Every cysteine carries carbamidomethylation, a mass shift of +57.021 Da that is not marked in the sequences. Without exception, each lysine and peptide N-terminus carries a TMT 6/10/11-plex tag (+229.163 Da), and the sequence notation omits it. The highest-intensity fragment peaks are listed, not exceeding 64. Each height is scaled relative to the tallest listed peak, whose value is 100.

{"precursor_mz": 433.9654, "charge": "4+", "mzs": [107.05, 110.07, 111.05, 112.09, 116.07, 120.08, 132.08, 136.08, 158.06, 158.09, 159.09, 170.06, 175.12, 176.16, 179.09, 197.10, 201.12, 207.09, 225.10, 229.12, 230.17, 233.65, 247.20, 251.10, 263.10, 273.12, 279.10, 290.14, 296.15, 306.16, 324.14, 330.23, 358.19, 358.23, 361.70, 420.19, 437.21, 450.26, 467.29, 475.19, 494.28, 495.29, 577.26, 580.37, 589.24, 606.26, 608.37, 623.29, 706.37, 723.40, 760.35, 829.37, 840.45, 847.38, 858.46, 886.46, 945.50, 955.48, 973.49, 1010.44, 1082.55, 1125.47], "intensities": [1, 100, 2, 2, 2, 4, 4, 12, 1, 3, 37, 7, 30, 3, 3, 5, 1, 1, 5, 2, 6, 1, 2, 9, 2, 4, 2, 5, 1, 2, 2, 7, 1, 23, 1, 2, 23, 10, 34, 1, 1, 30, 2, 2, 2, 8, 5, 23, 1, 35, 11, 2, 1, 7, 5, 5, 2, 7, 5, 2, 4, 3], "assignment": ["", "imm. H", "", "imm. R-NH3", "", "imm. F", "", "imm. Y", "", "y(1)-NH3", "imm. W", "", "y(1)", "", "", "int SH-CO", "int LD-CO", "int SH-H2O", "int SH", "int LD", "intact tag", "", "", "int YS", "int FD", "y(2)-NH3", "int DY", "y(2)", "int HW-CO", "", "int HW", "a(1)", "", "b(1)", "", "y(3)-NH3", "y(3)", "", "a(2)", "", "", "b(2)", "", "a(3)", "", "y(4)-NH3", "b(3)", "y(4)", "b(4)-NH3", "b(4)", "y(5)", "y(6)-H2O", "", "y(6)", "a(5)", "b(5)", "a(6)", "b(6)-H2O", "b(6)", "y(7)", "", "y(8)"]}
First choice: QHLDYSHWFDR - high
Modifications: only the fixed ones; Elemental formula: C77[13C]4H110N21[15N]O21; Calculated monoisotopic mass: 1731.8320 Da; Bond coverage: 10 of 10; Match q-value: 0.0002; Source protein: AAA+ ATPase domain-containing protein (NEMVEDRAFT_v1g159788, A7RKK0); Location: 2547-2557

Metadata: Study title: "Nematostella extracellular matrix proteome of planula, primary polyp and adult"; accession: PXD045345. Origin (species): Nematostella vectensis. Sample details: material: decellularized mesoglea (extracellular matrix). Cleavage enzyme: trypsin. Acquisition instrument: Q Exactive.